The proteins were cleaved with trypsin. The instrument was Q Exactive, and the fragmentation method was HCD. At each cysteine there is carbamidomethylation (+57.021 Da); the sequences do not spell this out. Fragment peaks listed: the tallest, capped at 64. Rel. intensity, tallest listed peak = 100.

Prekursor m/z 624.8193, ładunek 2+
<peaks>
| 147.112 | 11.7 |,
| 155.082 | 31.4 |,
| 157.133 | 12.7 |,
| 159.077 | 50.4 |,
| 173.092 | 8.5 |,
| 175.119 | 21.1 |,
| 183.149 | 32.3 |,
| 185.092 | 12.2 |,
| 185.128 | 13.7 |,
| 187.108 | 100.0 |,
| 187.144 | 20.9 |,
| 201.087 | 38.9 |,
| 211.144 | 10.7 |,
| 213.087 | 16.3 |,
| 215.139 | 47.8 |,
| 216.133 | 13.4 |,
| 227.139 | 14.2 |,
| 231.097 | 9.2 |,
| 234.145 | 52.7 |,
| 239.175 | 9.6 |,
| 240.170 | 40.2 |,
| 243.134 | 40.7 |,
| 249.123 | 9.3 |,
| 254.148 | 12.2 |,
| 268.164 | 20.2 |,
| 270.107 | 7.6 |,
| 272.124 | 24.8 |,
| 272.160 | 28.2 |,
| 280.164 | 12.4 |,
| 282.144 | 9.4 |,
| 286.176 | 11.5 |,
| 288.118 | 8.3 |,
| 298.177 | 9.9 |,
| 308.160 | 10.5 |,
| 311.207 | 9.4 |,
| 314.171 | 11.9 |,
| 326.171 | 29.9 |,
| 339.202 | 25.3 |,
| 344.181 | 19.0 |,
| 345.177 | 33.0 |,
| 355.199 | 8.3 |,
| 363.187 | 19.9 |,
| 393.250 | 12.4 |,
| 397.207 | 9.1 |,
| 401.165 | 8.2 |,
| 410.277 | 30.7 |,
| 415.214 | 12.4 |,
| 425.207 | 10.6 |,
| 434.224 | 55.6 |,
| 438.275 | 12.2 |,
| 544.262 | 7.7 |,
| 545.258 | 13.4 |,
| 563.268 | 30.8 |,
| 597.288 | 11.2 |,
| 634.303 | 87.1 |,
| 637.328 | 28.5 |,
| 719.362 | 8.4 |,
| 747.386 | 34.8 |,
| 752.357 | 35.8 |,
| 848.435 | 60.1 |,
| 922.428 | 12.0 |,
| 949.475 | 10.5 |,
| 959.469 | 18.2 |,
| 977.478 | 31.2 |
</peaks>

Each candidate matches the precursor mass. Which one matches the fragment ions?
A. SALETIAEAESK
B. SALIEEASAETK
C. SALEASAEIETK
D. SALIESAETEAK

(A)
b and y ions matched in the spectrum: 11 for A, 4 for B, 5 for C and 4 for D.

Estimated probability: 0.99
Interpreted peaks:
147.112  y1
159.077  b2
216.133  y2-H2O
234.145  y2
254.148  b3-H2O
268.164  internal TIA-H2O
270.107  internal AES-H2O
272.124  internal AEA
272.160  b3
286.176  internal TIA
288.118  internal AES
314.171  internal ALE
326.171  internal LET-H2O
344.181  internal LET
345.177  y3-H2O
363.187  y3
401.165  internal AEAE
434.224  y4
545.258  y5-H2O
563.268  y5
634.303  y6
747.386  y7
848.435  y8
959.469  y9-H2O
977.478  y9